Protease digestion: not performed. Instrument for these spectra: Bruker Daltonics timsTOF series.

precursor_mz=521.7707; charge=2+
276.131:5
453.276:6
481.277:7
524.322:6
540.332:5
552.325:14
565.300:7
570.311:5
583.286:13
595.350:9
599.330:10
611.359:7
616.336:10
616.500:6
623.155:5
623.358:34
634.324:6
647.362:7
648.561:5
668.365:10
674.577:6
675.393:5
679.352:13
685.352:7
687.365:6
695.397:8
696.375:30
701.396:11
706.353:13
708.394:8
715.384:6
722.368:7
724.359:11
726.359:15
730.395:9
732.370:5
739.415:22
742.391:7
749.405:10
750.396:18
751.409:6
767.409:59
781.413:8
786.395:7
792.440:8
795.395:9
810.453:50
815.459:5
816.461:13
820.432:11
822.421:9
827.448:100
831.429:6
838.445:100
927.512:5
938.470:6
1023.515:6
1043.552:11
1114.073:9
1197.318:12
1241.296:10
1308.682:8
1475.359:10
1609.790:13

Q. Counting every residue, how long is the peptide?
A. The peptide has 9 residues.

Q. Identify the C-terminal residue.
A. Tryptophan, i.e. W.

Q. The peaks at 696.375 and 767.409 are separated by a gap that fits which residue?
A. The residue matching the gap of 71.034 is alanine (A), residue mass 71.037.

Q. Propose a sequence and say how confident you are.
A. NTPRNLAAW
Assignment confidence: secure, 99%

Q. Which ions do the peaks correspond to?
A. 276.131 y2; 730.395 y6; 827.448 y7; 583.286 b5; 696.375 b6; 767.409 b7; 838.445 b8; 679.352 b6-NH3; 749.405 b7-H2O; 750.396 b7-NH3; 820.432 b8-H2O; 739.415 a7; 810.453 a8; 481.277 PRNL internal; 552.325 PRNLA internal; 623.358 PRNLAA internal; 751.409 b7-NH3 iso1

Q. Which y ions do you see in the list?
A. y2, y6 and y7.

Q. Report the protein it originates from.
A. Sorting nexin-14 (SNX14, Q9Y5W7), residues 557 to 565.

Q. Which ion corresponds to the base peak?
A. m/z 827.448 is due to y7, that is, the last 7 residues (PRNLAAW), charge 1+.